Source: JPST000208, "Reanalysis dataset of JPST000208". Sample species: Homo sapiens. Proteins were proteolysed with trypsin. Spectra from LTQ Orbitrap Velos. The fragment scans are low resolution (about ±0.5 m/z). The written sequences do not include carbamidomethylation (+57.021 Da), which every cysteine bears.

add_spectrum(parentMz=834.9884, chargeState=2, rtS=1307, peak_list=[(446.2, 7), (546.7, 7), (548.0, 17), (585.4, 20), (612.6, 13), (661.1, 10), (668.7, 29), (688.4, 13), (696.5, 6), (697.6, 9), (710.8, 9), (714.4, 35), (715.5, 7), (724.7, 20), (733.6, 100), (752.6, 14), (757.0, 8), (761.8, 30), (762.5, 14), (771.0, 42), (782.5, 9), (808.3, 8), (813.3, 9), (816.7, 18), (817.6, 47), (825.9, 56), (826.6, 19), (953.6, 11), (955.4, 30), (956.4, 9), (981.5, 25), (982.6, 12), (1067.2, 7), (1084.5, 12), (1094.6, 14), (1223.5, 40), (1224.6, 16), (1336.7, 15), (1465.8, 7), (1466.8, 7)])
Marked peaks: {"y4": 446.2, "y6 +LE": 688.4, "y9 +PAV": 955.4, "y10 +E": 1084.5, "y14^2": 757.0, "b5": 585.4, "b6 +E": 714.4, "b9 +PAV": 981.5, "b10 +L": 1094.6, "b10^2": 548.0, "b11 +E": 1223.5, "b11^2": 612.6, "b12 +L": 1336.7, "b13 +E": 1465.8, "b13^2": 733.6, "b6-H2O": 696.5, "p-H2O^2": 825.9, "b6 isotope": 715.5, "y9 isotope": 956.4, "b9 isotope": 982.6, "b11 isotope": 1224.6, "b13 isotope": 1466.8}
Peptide candidates: {"RATKKEPAVLELEGK": "99%"}
Share of listed intensity explained: 60% | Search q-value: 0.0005 | Organism: Homo sapiens | Order not shown by the fragments: A2-K5, P7-V9, G14-K15